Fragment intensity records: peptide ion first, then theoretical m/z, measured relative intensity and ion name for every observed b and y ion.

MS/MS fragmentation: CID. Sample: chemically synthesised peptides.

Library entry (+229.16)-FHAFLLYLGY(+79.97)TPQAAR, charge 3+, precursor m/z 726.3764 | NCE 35
246.1561 = 20 = y2 / 257.6524 = 20 = b2(2+) /
293.1710 = 10 = b3(2+) / 317.1932 = 30 = y3 /
322.1797 = 10 = y6(2+) / 366.7052 = 110 = b4(2+) /
377.2386 = 60 = b1 / 423.2472 = 420 = b5(2+) /
443.6946 = 20 = y7(2+) / 445.2518 = 20 = y4 /
472.2053 = 60 = y8(2+) / 479.7892 = 460 = b6(2+) /
514.2975 = 50 = b2 / 528.7473 = 200 = y9(2+) /
542.3045 = 240 = y5 / 561.3209 = 700 = b7(2+) /
585.3347 = 50 = b3 / 610.2790 = 160 = y10(2+) /
617.8629 = 380 = b8(2+) / 643.3522 = 180 = y6 /
646.3737 = 510 = b9(2+) / 666.8210 = 90 = y11(2+) /
732.4031 = 60 = b4 / 767.8885 = 100 = b10(2+) /
796.8973 = 200 = y13(2+) / 818.4124 = 210 = b11(2+) /
832.4158 = 20 = y14(2+) / 845.4871 = 100 = b5 /
866.9387 = 100 = b12(2+) / 886.3818 = 260 = y7 /
930.9680 = 20 = b13(2+) / 943.4033 = 1000 = y8 /
958.5712 = 120 = b6 / 966.4866 = 70 = b14(2+) /
1002.0051 = 100 = b15(2+) / 1056.4874 = 210 = y9 /
1121.6345 = 60 = b7 / 1219.5507 = 60 = y10 /
1234.7186 = 20 = b8

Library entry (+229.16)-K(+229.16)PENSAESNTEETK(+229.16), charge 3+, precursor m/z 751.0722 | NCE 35
239.1653 = 42 = y2(2+) / 294.2177 = 83 = b1(2+) /
303.6866 = 10 = y3(2+) / 342.7441 = 42 = b2(2+) /
368.2079 = 10 = y4(2+) / 376.2757 = 281 = y1 /
407.2654 = 323 = b3(2+) / 464.2868 = 135 = b4(2+) /
475.7532 = 42 = y6(2+) / 477.3234 = 510 = y2 /
507.8029 = 208 = b5(2+) / 519.2692 = 52 = y7(2+) /
543.3214 = 396 = b6(2+) / 587.4281 = 438 = b1 /
606.3660 = 604 = y3 / 607.8427 = 1000 = b7(2+) /
651.3587 = 729 = b8(2+) / 662.8251 = 156 = y10(2+) /
684.4809 = 104 = b2 / 708.3802 = 740 = b9(2+) /
719.8466 = 240 = y11(2+) / 735.4086 = 885 = y4 /
758.9040 = 94 = b10(2+) / 784.3679 = 21 = y12(2+) /
813.5234 = 73 = b3 / 823.4253 = 635 = b11(2+) /
832.8943 = 146 = y13(2+) / 836.4563 = 354 = y5 /
887.9466 = 406 = b12(2+) / 927.5664 = 21 = b4 /
938.4705 = 115 = b13(2+) / 950.4992 = 177 = y6 /
1037.5312 = 354 = y7 / 1085.6355 = 62 = b6 /
1166.5739 = 83 = y8 / 1214.6781 = 125 = b7 /
1237.6110 = 21 = y9 / 1301.7102 = 10 = b8 /
1324.6429 = 62 = y10 / 1438.6859 = 42 = y11 /
1516.8008 = 10 = b10 / 1664.7812 = 31 = y13

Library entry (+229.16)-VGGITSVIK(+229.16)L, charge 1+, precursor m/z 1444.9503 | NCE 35
443.2816 = 30 = b3 / 489.3598 = 120 = y2 /
556.3656 = 80 = b4 / 602.4438 = 140 = y3 /
657.4133 = 130 = b5 / 701.5123 = 60 = y4 /
744.4453 = 280 = b6 / 788.5443 = 90 = y5 /
843.5137 = 350 = b7 / 889.5920 = 130 = y6 /
956.5978 = 450 = b8 / 1002.6760 = 30 = y7 /
1059.6975 = 60 = y8 / 1116.7190 = 370 = y9 /
1313.8557 = 1000 = b9

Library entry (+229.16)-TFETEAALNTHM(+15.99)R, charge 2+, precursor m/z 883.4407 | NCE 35
331.2179 = 240 = b1 / 459.2133 = 80 = y3 /
478.2863 = 280 = b2 / 560.2609 = 120 = y4 /
580.2798 = 160 = y10(2+) / 607.3289 = 1000 = b3 /
674.3039 = 240 = y5 / 708.3766 = 320 = b4 /
722.8671 = 160 = b11(2+) / 787.3879 = 280 = y6 /
796.3848 = 160 = b12(2+) / 837.4192 = 1000 = b5 /
858.4250 = 240 = y7 / 908.4563 = 480 = b6 /
929.4622 = 400 = y8 / 979.4934 = 640 = b7 /
1058.5048 = 160 = y9 / 1092.5775 = 480 = b8 /
1159.5525 = 520 = y10 / 1206.6204 = 320 = b9 /
1288.5950 = 120 = y11 / 1307.6681 = 160 = b10 /
1435.6635 = 200 = y12 / 1444.7269 = 120 = b11 /
1591.7623 = 120 = b12

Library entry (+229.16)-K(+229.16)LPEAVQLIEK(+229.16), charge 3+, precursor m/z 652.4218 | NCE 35
294.2177 = 40 = b1(2+) / 309.7048 = 20 = y3(2+) /
350.7597 = 50 = b2(2+) / 376.2757 = 510 = y1 /
430.2762 = 20 = y5(2+) / 463.8074 = 240 = b4(2+) /
499.3260 = 290 = b5(2+) / 505.3183 = 380 = y2 /
515.3289 = 50 = y7(2+) / 548.8602 = 460 = b6(2+) /
579.8502 = 70 = y8(2+) / 587.4281 = 150 = b1 /
612.8895 = 1000 = b7(2+) / 618.4024 = 490 = y3 /
628.3766 = 80 = y9(2+) / 669.4315 = 660 = b8(2+) /
684.9186 = 70 = y10(2+) / 700.5121 = 50 = b2 /
725.9735 = 150 = b9(2+) / 731.4865 = 240 = y4 /
790.4948 = 200 = b10(2+) / 797.5649 = 20 = b3 /
859.5450 = 120 = y5 / 926.6075 = 20 = b4 /
958.6135 = 40 = y6 / 997.6447 = 30 = b5 /
1029.6505 = 40 = y7 / 1096.7130 = 80 = b6 /
1224.7716 = 20 = b7 / 1255.7460 = 10 = y9

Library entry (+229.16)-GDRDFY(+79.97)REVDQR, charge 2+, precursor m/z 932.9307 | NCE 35
303.1775 = 520 = y2 / 401.7119 = 20 = y6(2+) /
402.2186 = 180 = b2 / 517.2729 = 30 = y4 /
532.2260 = 10 = b6(2+) / 558.3197 = 60 = b3 /
596.7610 = 30 = y8(2+) / 610.2766 = 20 = b7(2+) /
646.3155 = 50 = y5 / 673.3467 = 240 = b4 /
674.7979 = 150 = b8(2+) / 732.3250 = 650 = y10(2+) /
781.8455 = 110 = b10(2+) / 789.8384 = 50 = y11(2+) /
802.4166 = 30 = y6 / 820.4151 = 50 = b5 /
845.8748 = 210 = b11(2+) / 1045.4463 = 20 = y7 /
1063.4447 = 30 = b6 / 1192.5146 = 120 = y8 /
1219.5459 = 20 = b7 / 1307.5416 = 60 = y9 /
1348.5885 = 70 = b8 / 1447.6569 = 110 = b9 /
1463.6427 = 70 = y10 / 1562.6838 = 1000 = b10 /
1690.7424 = 30 = b11

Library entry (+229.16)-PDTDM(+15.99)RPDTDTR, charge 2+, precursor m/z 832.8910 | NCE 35
276.1666 = 640 = y2 / 442.2499 = 320 = b2 /
492.2412 = 360 = y4 / 543.2976 = 80 = b3 /
612.2697 = 80 = y10(2+) / 658.3245 = 800 = b4 /
704.3210 = 80 = y6 / 745.8351 = 80 = b11(2+) /
805.3599 = 80 = b5 / 961.4611 = 80 = b6 /
1007.4575 = 480 = y8 / 1173.5408 = 480 = b8 /
1223.5321 = 160 = y10 / 1389.6154 = 1000 = b10

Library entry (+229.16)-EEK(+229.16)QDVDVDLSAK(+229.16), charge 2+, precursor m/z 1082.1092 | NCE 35
359.2128 = 20 = b1 / 376.2757 = 120 = y1 /
447.3128 = 100 = y2 / 488.2554 = 40 = b2 /
534.3448 = 150 = y3 / 647.4290 = 940 = y4 /
651.8507 = 80 = b7(2+) / 758.8984 = 180 = b9(2+) /
762.4559 = 150 = y5 / 815.4404 = 60 = b10(2+) /
838.4852 = 210 = y11(2+) / 845.5133 = 110 = b3 /
858.9564 = 40 = b11(2+) / 861.5243 = 770 = y6 /
894.4750 = 90 = b12(2+) / 903.0065 = 160 = y12(2+) /
973.5718 = 120 = b4 / 976.5513 = 140 = y7 /
1075.6196 = 80 = y8 / 1088.5988 = 480 = b5 /
1187.6672 = 120 = b6 / 1190.6466 = 100 = y9 /
1302.6942 = 900 = b7 / 1318.7052 = 60 = y10 /
1401.7626 = 140 = b8 / 1516.7896 = 1000 = b9 /
1629.8735 = 130 = b10 / 1675.9630 = 80 = y11 /
1716.9056 = 80 = b11 / 1787.9427 = 90 = b12 /
1805.0056 = 40 = y12

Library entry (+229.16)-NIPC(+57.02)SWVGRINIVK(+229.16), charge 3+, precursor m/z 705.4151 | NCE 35
344.2131 = 240 = b1 / 376.2757 = 240 = y1 /
457.2972 = 220 = b2 / 475.3441 = 150 = y2 /
486.3318 = 20 = y6(2+) / 514.8425 = 60 = y7(2+) /
554.3500 = 20 = b3 / 564.3767 = 50 = y8(2+) /
588.4282 = 70 = y3 / 650.3451 = 150 = b9(2+) /
657.4164 = 50 = y9(2+) / 714.3806 = 40 = b4 /
763.9086 = 80 = b11(2+) / 780.9478 = 30 = y11(2+) /
801.4127 = 60 = b5 / 815.5552 = 100 = y5 /
820.4506 = 140 = b12(2+) / 829.4741 = 1000 = y12(2+) /
869.9849 = 100 = b13(2+) / 886.0162 = 200 = y13(2+) /
971.6563 = 120 = y6 / 987.4919 = 60 = b6 /
1028.6777 = 10 = y7 / 1086.5604 = 40 = b7 /
1143.5818 = 20 = b8

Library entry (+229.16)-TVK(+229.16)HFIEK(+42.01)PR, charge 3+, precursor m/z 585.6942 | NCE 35
175.1190 = 70 = y1 / 272.1717 = 60 = y2 /
286.1635 = 30 = y4(2+) / 331.2179 = 100 = b1 /
394.2757 = 190 = b3(2+) / 416.2398 = 110 = y6(2+) /
430.2863 = 90 = b2 / 442.2773 = 390 = y3 /
462.8052 = 340 = b4(2+) / 484.7693 = 70 = y7(2+) /
536.3394 = 610 = b5(2+) / 571.3198 = 1000 = y4 /
592.8814 = 120 = b6(2+) / 657.4027 = 690 = b7(2+) /
663.3982 = 150 = y8(2+) / 684.4039 = 310 = y5 /
712.9324 = 280 = y9(2+) / 742.4555 = 490 = b8(2+) /
787.5442 = 50 = b3 / 790.9819 = 350 = b9(2+) /
831.4723 = 230 = y6 / 924.6031 = 40 = b4 /
968.5312 = 120 = y7 / 1071.6715 = 20 = b5

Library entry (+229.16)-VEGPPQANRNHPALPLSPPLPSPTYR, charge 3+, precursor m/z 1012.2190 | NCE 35
329.2386 = 88 = b1 / 458.2812 = 246 = b2 /
514.2822 = 123 = y9(2+) / 515.3027 = 123 = b3 /
536.2827 = 35 = y4 / 589.8276 = 70 = b9(2+) /
612.3555 = 35 = b4 / 646.8491 = 88 = b10(2+) /
662.8666 = 18 = y12(2+) / 709.4082 = 18 = b5 /
715.3785 = 491 = b11(2+) / 719.4086 = 35 = y13(2+) /
720.3675 = 140 = y6 / 754.9272 = 35 = y14(2+) /
763.9049 = 70 = b12(2+) / 799.4235 = 333 = b13(2+) /
803.4536 = 35 = y15(2+) / 833.4516 = 158 = y7 /
837.4668 = 70 = b6 / 855.9655 = 754 = b14(2+) /
871.9830 = 70 = y16(2+) / 904.4919 = 193 = b15(2+) /
908.5039 = 70 = b7 / 929.0045 = 123 = y17(2+) /
930.5043 = 175 = y8 / 961.0339 = 298 = b16(2+) /
1004.5499 = 18 = b17(2+) / 1022.5468 = 53 = b8 /
1027.5571 = 544 = y9 / 1053.0763 = 35 = b18(2+) /
1064.0765 = 53 = y19(2+) / 1099.5951 = 105 = y20(2+) /
1101.6027 = 53 = b19(2+) / 1114.5891 = 228 = y10 /
1158.1448 = 211 = b20(2+) / 1163.6244 = 18 = y21(2+) /
1178.6479 = 35 = b9 / 1206.6711 = 18 = b21(2+) /
1212.1508 = 88 = y22(2+) / 1227.6732 = 70 = y11 /
1250.1871 = 35 = b22(2+) / 1260.6771 = 351 = y23(2+) /
1289.1879 = 1000 = y24(2+) / 1292.6909 = 70 = b10 /
1324.7260 = 912 = y12 / 1353.7091 = 719 = y25(2+) /
1429.7498 = 263 = b11 / 1430.7690 = 351 = b25(2+) /
1437.8101 = 175 = y13 / 1508.8472 = 53 = y14 /
1605.8999 = 263 = y15 / 1710.9237 = 70 = b14 /
1742.9589 = 53 = y16 / 1857.0017 = 35 = y17

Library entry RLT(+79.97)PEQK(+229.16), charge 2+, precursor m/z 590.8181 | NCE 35
270.1924 = 60 = b2 / 365.7185 = 10 = y4(2+) /
376.2757 = 130 = y1 / 403.1838 = 20 = b6(2+) /
451.2065 = 90 = b3 / 456.2255 = 30 = y5(2+) /
504.3343 = 80 = y2 / 512.7675 = 40 = y6(2+) /
548.2592 = 40 = b4 / 633.3769 = 10 = y3 /
677.3018 = 40 = b5 / 730.4297 = 1000 = y4 /
805.3604 = 20 = b6 / 911.4437 = 20 = y5 /
1024.5277 = 20 = y6

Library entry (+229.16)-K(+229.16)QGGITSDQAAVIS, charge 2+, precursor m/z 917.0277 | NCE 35
587.4281 = 20 = b1 / 687.3931 = 110 = b9(2+) /
715.4867 = 30 = b2 / 722.9116 = 240 = b10(2+) /
758.4302 = 710 = b11(2+) / 807.9644 = 1000 = b12(2+) /
864.5065 = 600 = b13(2+) / 942.6136 = 20 = b5 /
1043.6614 = 10 = b6 / 1245.7203 = 40 = b8 /
1246.6273 = 20 = y13